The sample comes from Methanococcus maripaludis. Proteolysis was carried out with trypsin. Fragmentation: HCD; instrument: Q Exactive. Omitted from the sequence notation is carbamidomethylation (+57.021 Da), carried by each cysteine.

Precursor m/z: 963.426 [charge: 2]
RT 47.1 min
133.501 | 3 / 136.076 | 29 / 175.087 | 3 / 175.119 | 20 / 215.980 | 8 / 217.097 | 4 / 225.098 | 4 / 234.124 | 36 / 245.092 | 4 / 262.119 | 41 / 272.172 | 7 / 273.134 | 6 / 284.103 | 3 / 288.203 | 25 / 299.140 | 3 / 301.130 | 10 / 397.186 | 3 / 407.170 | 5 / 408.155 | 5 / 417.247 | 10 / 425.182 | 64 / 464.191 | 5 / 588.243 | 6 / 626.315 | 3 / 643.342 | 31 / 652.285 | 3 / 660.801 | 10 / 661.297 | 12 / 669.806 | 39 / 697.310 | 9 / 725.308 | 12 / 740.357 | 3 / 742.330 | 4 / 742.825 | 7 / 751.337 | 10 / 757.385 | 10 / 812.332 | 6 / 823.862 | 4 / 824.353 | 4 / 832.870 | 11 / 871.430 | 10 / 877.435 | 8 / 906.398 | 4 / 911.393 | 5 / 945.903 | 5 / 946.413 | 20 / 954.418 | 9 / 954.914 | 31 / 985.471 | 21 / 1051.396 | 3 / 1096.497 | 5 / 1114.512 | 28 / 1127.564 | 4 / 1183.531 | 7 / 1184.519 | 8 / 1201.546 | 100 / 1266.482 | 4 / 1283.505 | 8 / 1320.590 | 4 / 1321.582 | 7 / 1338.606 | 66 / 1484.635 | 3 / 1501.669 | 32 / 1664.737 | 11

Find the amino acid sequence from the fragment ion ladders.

The neutral mass is 1924.837 Da for the 2+ precursor at m/z 963.426.

y series, C-terminal end first, starting from the mass of water plus a proton (19.018):
y1 175.119: +156.101 = R
y2 288.203: +113.084 = L/I
y3 417.247: +129.044 = E
y5 643.342: +226.095 = perhaps E + P (order unknown)
y6 757.385: +114.043 = N
y7 871.430: +114.045 = N
y8 985.471: +114.041 = N
y9 1114.512: +129.041 = E
y10 1201.546: +87.034 = S
y11 1338.606: +137.060 = H
y12 1501.669: +163.063 = Y
y13 1664.737: +163.068 = Y
Between the last y ion and the whole peptide (MH+): 261.11 = perhaps F + N (order unknown)

b ladder, starting at 1.007 for a proton, read from the N-terminus:
b2 262.119: +261.112 = perhaps F + N (order unknown)
b3 425.182: +163.063 = Y
b4 588.243: +163.061 = Y
b5 725.308: +137.065 = H
b6 812.332: +87.024 = S
b? 1283.505: +471.173 = unidentified residues

Putting the steps together: [261.112]YYHSENNN[226.095]ELR. This is not a full sequence. L stands for leucine or isoleucine, which have the same mass.

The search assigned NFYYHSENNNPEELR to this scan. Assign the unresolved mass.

261.112: NF, 261.111 by calculation
226.095: PE, 226.095 by calculation
Whole peptide: calculated 1924.834 Da, measured 1924.837.

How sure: 0.99
Interpreted peaks: 136.076 -> Imm-Y, 175.119 -> y1, 225.098 -> int(HS), 234.124 -> a2, 245.092 -> b2-NH3, 262.119 -> b2, 273.134 -> int(YH-CO), 288.203 -> y2, 301.130 -> int(YH), 397.186 -> a3, 407.170 -> b3-H2O, 408.155 -> b3-NH3, 417.247 -> y3, 425.182 -> b3, 464.191 -> int(YYH), 588.243 -> b4, 626.315 -> y5-NH3, 643.342 -> y5, 660.801 -> y11-H2O^2, 661.297 -> y11-NH3^2, 669.806 -> y11^2, 697.310 -> a5, 725.308 -> b5, 740.357 -> y6-NH3, 742.330 -> y12-H2O^2, 742.825 -> y12-NH3^2, 751.337 -> y12^2, 757.385 -> y6, 812.332 -> b6, 823.862 -> y13-H2O^2, 824.353 -> y13-NH3^2, 832.870 -> y13^2, 871.430 -> y7, 906.398 -> y14^2, 954.418 -> precursor-H2O^2, 954.914 -> precursor-NH3^2, 985.471 -> y8, 1096.497 -> y9-H2O, 1114.512 -> y9, 1183.531 -> y10-H2O, 1184.519 -> y10-NH3, 1201.546 -> y10, 1266.482 -> b10-NH3, 1283.505 -> b10, 1320.590 -> y11-H2O, 1321.582 -> y11-NH3, 1338.606 -> y11, 1484.635 -> y12-NH3, 1501.669 -> y12, 1664.737 -> y13